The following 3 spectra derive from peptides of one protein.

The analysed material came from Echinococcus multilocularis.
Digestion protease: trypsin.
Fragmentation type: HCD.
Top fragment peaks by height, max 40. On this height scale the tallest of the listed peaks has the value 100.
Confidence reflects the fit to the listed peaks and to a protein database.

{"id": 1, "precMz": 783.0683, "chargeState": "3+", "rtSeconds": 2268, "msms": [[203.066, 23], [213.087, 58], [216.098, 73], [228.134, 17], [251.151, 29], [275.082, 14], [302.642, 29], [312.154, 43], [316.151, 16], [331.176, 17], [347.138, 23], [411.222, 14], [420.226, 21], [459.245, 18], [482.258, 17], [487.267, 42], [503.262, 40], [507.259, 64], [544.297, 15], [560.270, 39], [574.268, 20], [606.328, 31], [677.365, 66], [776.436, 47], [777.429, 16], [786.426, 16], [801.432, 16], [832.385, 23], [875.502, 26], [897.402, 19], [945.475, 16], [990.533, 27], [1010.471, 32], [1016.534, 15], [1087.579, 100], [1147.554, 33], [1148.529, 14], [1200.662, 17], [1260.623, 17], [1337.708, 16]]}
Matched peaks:
| m/z | ion |
|---|---|
| 420.226 | y3 +C(+57.02)IK |
| 507.259 | y4 +S |
| 606.328 | y5 +V |
| 677.365 | y6 +A |
| 776.436 | y7 +V |
| 875.502 | y8 +V |
| 990.533 | y9 +D |
| 1087.579 | y10 +P |
| 544.297 | y10²⁺ |
| 1200.662 | y11 +L |
| 1337.708 | y12 +H |
| 1016.534 | y18²⁺ |
| 203.066 | b2 +SD |
| 316.151 | b3 +I |
| 897.402 | b8 |
| 1010.471 | b9 +L |
| 574.268 | b10²⁺ +H |
| 1260.623 | b11 +L |
| 213.087 | PD internal |
| 228.134 | IN internal |
| 251.151 | HL internal |
| 275.082 | NC(+57.02) internal |
| 312.154 | PDV internal |
| 347.138 | VSC(+57.02) internal |
| 411.222 | PDVV internal |
| 459.245 | AHLH internal |
| 482.258 | PDVVA internal |
Candidates: {"SDINC(+57.02)VAHLHLPDVVAVSC(+57.02)IK": "99%"}

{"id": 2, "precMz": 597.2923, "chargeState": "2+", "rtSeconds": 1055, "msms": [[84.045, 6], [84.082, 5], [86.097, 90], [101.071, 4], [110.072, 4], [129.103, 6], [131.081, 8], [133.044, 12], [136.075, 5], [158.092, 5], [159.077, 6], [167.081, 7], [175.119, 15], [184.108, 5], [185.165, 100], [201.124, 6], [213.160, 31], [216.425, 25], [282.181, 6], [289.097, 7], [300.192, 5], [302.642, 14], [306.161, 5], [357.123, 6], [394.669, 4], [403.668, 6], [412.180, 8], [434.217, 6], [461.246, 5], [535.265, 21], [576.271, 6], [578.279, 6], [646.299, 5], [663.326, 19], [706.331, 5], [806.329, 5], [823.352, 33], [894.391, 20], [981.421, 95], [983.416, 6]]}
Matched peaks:
| m/z | ion |
|---|---|
| 175.119 | y1 +R |
| 306.161 | y2 +M |
| 434.217 | y3 +Q |
| 535.265 | y4 +T |
| 663.326 | y5 +Q |
| 823.352 | y6 +C(+57.02) |
| 412.180 | y6²⁺ |
| 894.391 | y7 +A |
| 981.421 | y8 +S |
| 213.160 | b2 +VI |
| 300.192 | b3 +S |
| 158.092 | y1-NH3 |
| 646.299 | y5-NH3 |
| 806.329 | y6-NH3 |
| 403.668 | y6-NH3²⁺ |
| 282.181 | b3-H2O |
| 185.165 | a2 |
| 131.081 | SA-CO internal |
| 159.077 | SA internal |
| 201.124 | IS internal |
| 289.097 | C(+57.02)Q internal |
| 84.045 | imm Q-NH3 |
| 86.097 | imm L/I |
| 101.071 | imm Q |
| 133.044 | imm C(cam) |
Candidates: {"VISAC(+57.02)QTQMR": "99%"}

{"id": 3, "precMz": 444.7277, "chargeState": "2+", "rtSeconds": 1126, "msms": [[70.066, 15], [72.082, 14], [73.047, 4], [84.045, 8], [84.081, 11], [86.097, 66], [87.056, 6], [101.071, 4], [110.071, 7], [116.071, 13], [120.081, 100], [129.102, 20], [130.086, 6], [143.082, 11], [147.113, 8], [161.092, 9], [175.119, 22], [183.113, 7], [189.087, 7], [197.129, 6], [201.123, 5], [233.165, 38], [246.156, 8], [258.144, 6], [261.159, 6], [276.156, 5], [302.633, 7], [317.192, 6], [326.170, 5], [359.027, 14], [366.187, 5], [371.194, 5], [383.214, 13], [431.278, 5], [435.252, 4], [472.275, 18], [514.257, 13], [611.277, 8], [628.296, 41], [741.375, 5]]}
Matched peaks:
| m/z | ion |
|---|---|
| 175.119 | y1 +R |
| 246.156 | y2 +A |
| 383.214 | y3 +H |
| 514.257 | y4 +M |
| 628.296 | y5 +N |
| 741.375 | y6 +L |
| 371.194 | y6²⁺ |
| 261.159 | b2 +FL |
| 366.187 | y3-NH3 |
| 611.277 | y5-NH3 |
| 233.165 | a2 |
| 86.097 | imm L/I |
| 87.056 | imm N |
| 110.071 | imm H |
| 120.081 | imm F |
Candidates: {"FLNMHAR": "99%"}

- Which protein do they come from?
  Alpha adducin (EmuJ_000104300, A0A087VY88).

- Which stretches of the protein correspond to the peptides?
  FLNMHAR (54-60), SDINCVAHLHLPDVVAVSCIK (179-199), VISACQTQMR (268-277).

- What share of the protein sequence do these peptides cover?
  Coverage: 38 of 635 residues, 6%.